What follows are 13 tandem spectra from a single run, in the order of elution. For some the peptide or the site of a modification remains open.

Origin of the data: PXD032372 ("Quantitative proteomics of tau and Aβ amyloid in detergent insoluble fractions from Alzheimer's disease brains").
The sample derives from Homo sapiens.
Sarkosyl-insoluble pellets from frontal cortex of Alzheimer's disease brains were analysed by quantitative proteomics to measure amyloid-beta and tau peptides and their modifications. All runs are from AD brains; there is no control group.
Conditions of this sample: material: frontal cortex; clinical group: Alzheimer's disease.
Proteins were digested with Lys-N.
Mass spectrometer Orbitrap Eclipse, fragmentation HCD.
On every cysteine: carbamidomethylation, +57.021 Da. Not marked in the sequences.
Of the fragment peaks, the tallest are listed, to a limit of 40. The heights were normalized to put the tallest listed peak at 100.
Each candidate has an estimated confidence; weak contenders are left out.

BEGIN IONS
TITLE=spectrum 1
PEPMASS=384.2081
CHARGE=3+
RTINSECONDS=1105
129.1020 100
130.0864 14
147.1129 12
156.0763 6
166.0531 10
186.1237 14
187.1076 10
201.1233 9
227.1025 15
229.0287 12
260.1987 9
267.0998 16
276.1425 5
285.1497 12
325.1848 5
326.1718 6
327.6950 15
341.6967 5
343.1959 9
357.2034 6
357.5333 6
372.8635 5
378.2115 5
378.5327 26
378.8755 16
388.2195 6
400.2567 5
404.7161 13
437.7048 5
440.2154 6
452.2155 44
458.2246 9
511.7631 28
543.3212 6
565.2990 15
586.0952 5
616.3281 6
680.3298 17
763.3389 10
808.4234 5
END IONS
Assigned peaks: 166.0531 (y(1) +M[+15.9949]), 267.0998 (y(2) +T), 452.2155 (y(4) +GK), 565.2990 (y(5) +L), 680.3298 (y(6) +D), 808.4234 (y(7) +K), 404.7161 (y(7)(2+)), 511.7631 (y(9)(2+) +DV), 343.1959 (b(3) +KDV), 388.2195 (y(4)-64), 616.3281 (y(6)-64), 227.1025 (b(2)-17), 325.1848 (b(3)-18), 326.1718 (b(3)-17), 285.1497 (b(5)-17(2+)), 341.6967 (b(6)-17(2+)), 378.2115 (p-18(3+)), 378.5327 (p-17(3+)), 186.1237 (internal GK), 400.2567 (internal LGKT), 458.2246 (internal DVKD)
First choice: KDVKDLGKTM[+15.9949] [0.99]

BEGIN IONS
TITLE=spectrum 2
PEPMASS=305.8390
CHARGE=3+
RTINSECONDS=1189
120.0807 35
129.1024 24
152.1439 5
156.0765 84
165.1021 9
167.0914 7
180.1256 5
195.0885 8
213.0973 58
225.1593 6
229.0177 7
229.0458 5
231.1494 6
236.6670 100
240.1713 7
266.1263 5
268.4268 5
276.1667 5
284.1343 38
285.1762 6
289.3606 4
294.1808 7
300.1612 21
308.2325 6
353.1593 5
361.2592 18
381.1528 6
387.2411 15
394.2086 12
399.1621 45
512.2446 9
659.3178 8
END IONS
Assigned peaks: 156.0765 (y(1) +H), 213.0973 (y(2) +G), 284.1343 (y(3) +A), 399.1621 (y(4) +D), 512.2446 (y(5) +L), 659.3178 (y(6) +F), 394.2086 (y(7)(2+) +K), 129.1024 (b(2)(2+) +KK), 195.0885 (y(2)-18), 266.1263 (y(3)-18), 381.1528 (y(4)-18), 240.1713 (b(2)-17), 387.2411 (b(3)-17), 300.1612 (p-17(3+)), 120.0807 (imm. F)
First choice: KKFLDAGH [0.99]

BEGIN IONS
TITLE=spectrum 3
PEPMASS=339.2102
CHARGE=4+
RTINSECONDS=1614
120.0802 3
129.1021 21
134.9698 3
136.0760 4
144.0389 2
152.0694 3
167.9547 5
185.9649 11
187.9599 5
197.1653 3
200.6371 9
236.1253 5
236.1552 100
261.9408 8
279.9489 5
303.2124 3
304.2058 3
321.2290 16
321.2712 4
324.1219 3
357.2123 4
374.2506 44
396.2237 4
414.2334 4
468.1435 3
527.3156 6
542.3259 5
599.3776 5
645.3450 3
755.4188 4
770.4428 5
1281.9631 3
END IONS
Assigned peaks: 374.2506 (y(3) +KRA), 236.1552 (y(4)(2+) +P), 357.2123 (b(3) +KLD), 414.2334 (b(4) +G), 542.3259 (b(5) +K), 396.2237 (b(4)-18)
First choice: KLDGKLIDPKRA [0.90]

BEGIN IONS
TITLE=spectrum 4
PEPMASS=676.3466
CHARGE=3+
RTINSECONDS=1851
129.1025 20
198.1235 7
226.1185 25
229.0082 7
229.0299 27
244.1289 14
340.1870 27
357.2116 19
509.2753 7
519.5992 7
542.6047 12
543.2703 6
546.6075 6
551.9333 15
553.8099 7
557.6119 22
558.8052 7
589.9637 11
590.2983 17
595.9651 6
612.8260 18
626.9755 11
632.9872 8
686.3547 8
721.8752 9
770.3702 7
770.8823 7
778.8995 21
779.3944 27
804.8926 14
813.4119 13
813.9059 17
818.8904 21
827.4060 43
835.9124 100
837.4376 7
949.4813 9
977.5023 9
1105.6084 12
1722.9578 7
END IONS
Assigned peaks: 357.2116 (y(3) +PQL), 977.5023 (b(8)), 1105.6084 (b(9) +K), 686.3547 (b(11)(2+) +HE), 721.8752 (b(12)(2+) +A), 778.8995 (b(13)(2+) +N), 835.9124 (b(14)(2+) +N), 340.1870 (y(3)-17), 612.8260 (b(10)-18(2+)), 770.3702 (b(13)-17(2+)), 827.4060 (b(14)-17(2+)), 198.1235 (internal PQ-28), 226.1185 (internal PQ), 779.3944 (b(13)(2+) M+1)
First choice: KRTYEEGLKHEANNPQL [0.90]

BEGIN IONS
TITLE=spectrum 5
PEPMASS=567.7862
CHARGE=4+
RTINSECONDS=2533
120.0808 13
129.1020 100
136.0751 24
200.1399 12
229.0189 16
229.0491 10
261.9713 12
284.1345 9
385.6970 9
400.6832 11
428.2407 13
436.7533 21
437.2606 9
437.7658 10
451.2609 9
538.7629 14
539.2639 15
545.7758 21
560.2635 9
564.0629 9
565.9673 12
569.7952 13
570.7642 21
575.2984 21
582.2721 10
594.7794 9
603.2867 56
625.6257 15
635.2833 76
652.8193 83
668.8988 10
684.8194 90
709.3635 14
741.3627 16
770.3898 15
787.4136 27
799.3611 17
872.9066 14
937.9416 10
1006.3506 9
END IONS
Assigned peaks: 570.7642 (y(10)(2+)), 635.2833 (y(11)(2+) +E), 684.8194 (y(12)(2+) +V), 741.3627 (y(13)(2+) +I), 787.4136 (b(7)), 538.7629 (y(10)-64(2+)), 603.2867 (y(11)-64(2+)), 652.8193 (y(12)-64(2+)), 709.3635 (y(13)-64(2+)), 770.3898 (b(7)-17), 385.6970 (b(7)-17(2+)), 120.0808 (imm. F), 539.2639 (y(10)-64(2+) M+1)
First choice: KVKEGMNIVEAM[+15.9949]ERFGSRNG [0.60]; something else [0.40]

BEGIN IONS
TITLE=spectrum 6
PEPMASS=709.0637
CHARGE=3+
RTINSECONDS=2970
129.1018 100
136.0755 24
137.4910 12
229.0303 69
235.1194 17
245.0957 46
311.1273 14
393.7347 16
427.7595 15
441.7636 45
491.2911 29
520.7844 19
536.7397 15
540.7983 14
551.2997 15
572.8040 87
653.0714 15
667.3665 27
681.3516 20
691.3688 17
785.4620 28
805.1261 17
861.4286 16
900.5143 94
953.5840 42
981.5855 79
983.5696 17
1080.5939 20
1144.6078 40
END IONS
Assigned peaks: 900.5143 (y(8)), 1144.6078 (y(10) +PM[+15.9949]), 572.8040 (y(10)(2+)), 785.4620 (b(7)), 441.7636 (b(8)(2+) +P), 981.5855 (b(9) +V), 491.2911 (b(9)(2+)), 953.5840 (a(9)), 245.0957 (internal PM[+15.9949])
First choice: KSRLQTAPVPM[+15.9949]PDLKNVKS [0.60]; something else [0.40]

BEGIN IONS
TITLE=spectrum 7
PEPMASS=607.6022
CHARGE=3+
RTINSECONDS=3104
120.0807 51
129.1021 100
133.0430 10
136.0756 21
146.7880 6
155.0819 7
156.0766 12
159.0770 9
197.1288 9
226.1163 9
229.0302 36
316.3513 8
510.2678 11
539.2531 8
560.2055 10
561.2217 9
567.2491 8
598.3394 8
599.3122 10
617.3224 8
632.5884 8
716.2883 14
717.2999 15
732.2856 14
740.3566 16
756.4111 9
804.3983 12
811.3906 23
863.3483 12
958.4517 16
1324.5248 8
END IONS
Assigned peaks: 560.2055 (y(5)), 863.3483 (y(8) +M[+15.9949]GV), 740.3566 (b(7)), 811.3906 (b(8) +A), 958.4517 (b(9) +F), 120.0807 (imm. F)
First choice: KAPQEADAFM[+15.9949]GVESGHM [0.80]; KAPQEADAFMGVESGHM[+15.9949] [0.10]

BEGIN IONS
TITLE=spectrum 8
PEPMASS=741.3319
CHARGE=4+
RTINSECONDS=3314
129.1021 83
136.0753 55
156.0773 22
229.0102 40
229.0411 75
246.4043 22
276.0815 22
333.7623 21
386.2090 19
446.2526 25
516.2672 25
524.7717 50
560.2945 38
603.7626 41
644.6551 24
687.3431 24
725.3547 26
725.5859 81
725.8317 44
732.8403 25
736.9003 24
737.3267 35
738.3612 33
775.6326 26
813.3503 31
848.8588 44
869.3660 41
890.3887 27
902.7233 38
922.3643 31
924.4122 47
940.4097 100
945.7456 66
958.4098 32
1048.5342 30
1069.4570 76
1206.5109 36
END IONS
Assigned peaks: 869.3660 (y(6)), 940.4097 (y(7) +A), 1069.4570 (y(8) +E), 1206.5109 (y(9) +H), 603.7626 (y(9)(2+)), 813.3503 (y(13)(2+)), 848.8588 (y(14)(2+) +A), 922.3643 (y(15)(2+) +M[+15.9949]), 1048.5342 (b(8)), 524.7717 (b(8)(2+)), 560.2945 (b(9)(2+) +A), 516.2672 (b(8)-17(2+)), 136.0753 (imm. Y)
First choice: KEIRTQYEAM[+15.9949]ASSNMHEAEEWYRS [0.65]; KEIRTQYEAMASSNM[+15.9949]HEAEEWYRS [0.25]

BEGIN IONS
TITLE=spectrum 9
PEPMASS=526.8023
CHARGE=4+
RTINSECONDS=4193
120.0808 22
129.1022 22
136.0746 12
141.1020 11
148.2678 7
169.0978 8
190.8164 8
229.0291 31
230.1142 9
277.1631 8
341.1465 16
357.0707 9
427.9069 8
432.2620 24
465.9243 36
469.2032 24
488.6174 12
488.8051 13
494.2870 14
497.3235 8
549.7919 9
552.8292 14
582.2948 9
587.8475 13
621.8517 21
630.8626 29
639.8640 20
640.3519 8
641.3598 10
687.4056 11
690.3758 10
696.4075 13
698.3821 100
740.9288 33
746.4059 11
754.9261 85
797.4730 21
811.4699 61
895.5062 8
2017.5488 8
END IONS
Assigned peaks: 432.2620 (b(7)(2+)), 488.8051 (b(8)(2+) +L), 552.8292 (b(9)(2+) +Q), 639.8640 (b(11)(2+) +SS), 696.4075 (b(12)(2+) +I), 630.8626 (b(11)-18(2+)), 687.4056 (b(12)-18(2+))
First choice: KRQSHLLLQSSIPDQQLL [0.90]

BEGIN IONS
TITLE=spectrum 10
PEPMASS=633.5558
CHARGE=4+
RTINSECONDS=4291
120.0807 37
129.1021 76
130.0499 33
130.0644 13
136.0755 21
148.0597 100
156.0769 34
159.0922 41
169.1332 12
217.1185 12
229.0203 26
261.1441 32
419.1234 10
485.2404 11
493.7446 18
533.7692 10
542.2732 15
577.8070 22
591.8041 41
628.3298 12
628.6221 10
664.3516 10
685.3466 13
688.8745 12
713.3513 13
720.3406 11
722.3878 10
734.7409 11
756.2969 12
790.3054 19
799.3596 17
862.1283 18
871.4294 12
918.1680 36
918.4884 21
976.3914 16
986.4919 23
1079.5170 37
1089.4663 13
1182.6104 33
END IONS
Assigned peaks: 148.0597 (y(1) +E), 261.1441 (y(2) +L), 986.4919 (b(8)), 493.7446 (b(8)(2+)), 542.2732 (b(9)(2+) +P), 1182.6104 (b(10) +V), 591.8041 (b(10)(2+)), 713.3513 (b(12)(2+) +WG), 1079.5170 (b(18)(2+)), 130.0499 (y(1)-18), 1089.4663 (y(9)-17), 485.2404 (b(8)-17(2+)), 533.7692 (b(9)-17(2+)), 419.1234 (internal CEE), 120.0807 (imm. F), 159.0922 (imm. W)
First choice: KFVIHCNSPVWGADKCEELLE [0.90]

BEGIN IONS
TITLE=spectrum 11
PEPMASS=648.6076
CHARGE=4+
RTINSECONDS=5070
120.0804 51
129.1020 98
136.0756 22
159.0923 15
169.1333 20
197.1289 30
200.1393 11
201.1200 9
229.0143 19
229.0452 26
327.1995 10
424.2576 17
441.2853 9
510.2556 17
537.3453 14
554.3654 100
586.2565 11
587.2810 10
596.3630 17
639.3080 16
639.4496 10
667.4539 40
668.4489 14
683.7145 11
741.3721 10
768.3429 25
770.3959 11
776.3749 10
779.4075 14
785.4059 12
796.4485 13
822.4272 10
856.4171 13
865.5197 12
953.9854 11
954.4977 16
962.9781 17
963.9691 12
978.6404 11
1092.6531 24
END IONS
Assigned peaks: 510.2556 (y(4)), 639.3080 (y(5) +E), 768.3429 (y(6) +E), 962.9781 (y(17)(2+)), 441.2853 (b(4)), 554.3654 (b(5) +I), 667.4539 (b(6) +I), 856.4171 (y(15)-17(2+)), 953.9854 (y(17)-18(2+)), 424.2576 (b(4)-17), 537.3453 (b(5)-17), 169.1333 (internal PV-28), 197.1289 (internal PV), 200.1393 (internal AK), 120.0804 (imm. F)
First choice: KVVNIIPVIAKADTM[+15.9949]TLEEKSEF [0.90]

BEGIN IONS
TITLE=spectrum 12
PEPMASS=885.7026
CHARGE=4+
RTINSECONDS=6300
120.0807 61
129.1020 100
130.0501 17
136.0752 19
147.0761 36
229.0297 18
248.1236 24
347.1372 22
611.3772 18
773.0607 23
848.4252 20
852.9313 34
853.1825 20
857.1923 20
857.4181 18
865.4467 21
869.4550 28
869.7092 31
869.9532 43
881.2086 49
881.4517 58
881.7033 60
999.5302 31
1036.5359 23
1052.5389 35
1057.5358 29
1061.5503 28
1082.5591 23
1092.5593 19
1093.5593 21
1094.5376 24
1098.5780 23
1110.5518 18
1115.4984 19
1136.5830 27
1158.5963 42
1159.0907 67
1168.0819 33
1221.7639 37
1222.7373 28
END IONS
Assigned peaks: 1168.0819 (y(21)(2+)), 1092.5593 (b(9)), 1082.5591 (b(19)(2+)), 1057.5358 (b(28)(3+)), 1110.5518 (y(20)-18(2+)), 869.7092 (p-64(4+)), 881.2086 (p-18(4+)), 881.4517 (p-17(4+)), 120.0807 (imm. F), 136.0752 (imm. Y), 869.9532 (p-64(4+) M+1), 881.7033 (p-17(4+) M+1), 1093.5593 (b(9) M+1)
First choice: KLAMQEFMILPVGAESFRDAM[+15.9949]RLGAEVYHTL [0.60]; something else [0.40]

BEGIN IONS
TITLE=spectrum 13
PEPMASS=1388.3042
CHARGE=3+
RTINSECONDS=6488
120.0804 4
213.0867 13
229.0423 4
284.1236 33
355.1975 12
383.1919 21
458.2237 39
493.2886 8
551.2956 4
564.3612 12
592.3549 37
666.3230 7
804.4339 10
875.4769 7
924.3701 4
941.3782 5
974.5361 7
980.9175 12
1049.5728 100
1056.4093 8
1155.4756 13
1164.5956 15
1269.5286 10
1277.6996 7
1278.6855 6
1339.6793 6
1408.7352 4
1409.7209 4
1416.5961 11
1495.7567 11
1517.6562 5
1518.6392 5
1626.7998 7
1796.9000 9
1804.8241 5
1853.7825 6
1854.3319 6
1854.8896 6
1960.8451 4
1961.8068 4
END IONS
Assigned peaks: 458.2237 (y(5)), 1049.5728 (y(11)), 1164.5956 (y(12) +D), 1277.6996 (y(13) +I), 1408.7352 (y(14) +M), 1495.7567 (y(15) +S), 1626.7998 (y(16) +M), 1796.9000 (y(18) +GL), 551.2956 (b(5)), 666.3230 (b(6) +D), 941.3782 (b(8) +CD), 1056.4093 (b(9) +D), 1155.4756 (b(10) +V), 1269.5286 (b(11) +N), 1416.5961 (b(12) +F), 1517.6562 (b(13) +T), 924.3701 (b(16)(2+) +TDN), 1960.8451 (b(17) +L), 980.9175 (b(17)(2+)), 213.0867 (internal DP), 284.1236 (internal PDA), 383.1919 (internal AVPD), 493.2886 (internal PPRAA), 592.3549 (internal PPRAAV), 120.0804 (imm. F)
First choice: KGFAFDCDDVNFTTDNLCFVGLMSMIDPPRAAVPDAVG [0.90]